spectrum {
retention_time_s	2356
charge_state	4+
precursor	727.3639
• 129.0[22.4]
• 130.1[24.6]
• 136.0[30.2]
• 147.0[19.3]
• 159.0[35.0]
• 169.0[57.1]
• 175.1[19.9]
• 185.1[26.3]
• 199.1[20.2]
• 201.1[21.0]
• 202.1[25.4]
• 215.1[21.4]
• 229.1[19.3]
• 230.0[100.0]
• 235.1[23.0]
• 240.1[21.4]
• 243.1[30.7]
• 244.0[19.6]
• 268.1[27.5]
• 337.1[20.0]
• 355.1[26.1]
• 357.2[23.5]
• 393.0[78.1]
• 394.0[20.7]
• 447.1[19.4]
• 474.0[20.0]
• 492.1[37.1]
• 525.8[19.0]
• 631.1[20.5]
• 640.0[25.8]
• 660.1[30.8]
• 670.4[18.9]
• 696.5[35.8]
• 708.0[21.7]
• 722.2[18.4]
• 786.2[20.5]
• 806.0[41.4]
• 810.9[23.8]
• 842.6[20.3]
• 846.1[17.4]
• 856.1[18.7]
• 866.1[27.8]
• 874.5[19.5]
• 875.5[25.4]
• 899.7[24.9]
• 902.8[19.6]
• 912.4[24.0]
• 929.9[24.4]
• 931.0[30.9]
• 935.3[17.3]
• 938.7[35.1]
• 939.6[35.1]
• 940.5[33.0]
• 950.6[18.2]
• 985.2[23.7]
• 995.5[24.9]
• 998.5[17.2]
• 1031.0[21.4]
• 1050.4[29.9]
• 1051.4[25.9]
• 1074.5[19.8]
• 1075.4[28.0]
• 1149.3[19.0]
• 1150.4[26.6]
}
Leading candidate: DNYVPAVSALEQDIIEVDADTKEMLK (confident)
Mods: none | Explained intensity: 42% | Bond coverage: 15 of 25 | Species: Drosophila melanogaster | Precursor neutral mass: 2905.426 Da | Stretches of unproven order: D1-N2, P5-A6, D13-I14, I15-E16, A19-L25
Assignments: y1-H2O 129.0; imm(Y) 136.0; y1 147.0; a2 202.1; b2 230.0; y2-NH3 243.1; b3 393.0; b3 M+1 394.0; b4-H2O 474.0; b4 492.1; y9(2+) 525.8; b6 660.1; y12(2+) 696.5; y22(3+) or b15-H2O(2+) 806.0; y14(2+) 810.9; y15(2+) 874.5; y8 935.3; y16(2+) 938.7; y17(2+) 995.5; y18(2+) 1031.0; y9 1050.4; y19(2+) 1074.5; y10 1149.3

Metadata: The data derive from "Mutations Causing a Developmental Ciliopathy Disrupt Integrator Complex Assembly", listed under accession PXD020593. Species listed for the study: Drosophila melanogaster and Homo sapiens. Nuclear extracts, anti-FLAG agarose immunoprecipitation, S-Trap digestion with trypsin; nanoLC-MS/MS on C18 PepMap column, Orbitrap Fusion, positive mode top-speed DDA with ion-trap CID MS/MS, label free. Sample details: strain: S2. The proteins were cleaved with trypsin. Acquired on Orbitrap Fusion. The fragment scans are low resolution (about ±0.5 m/z).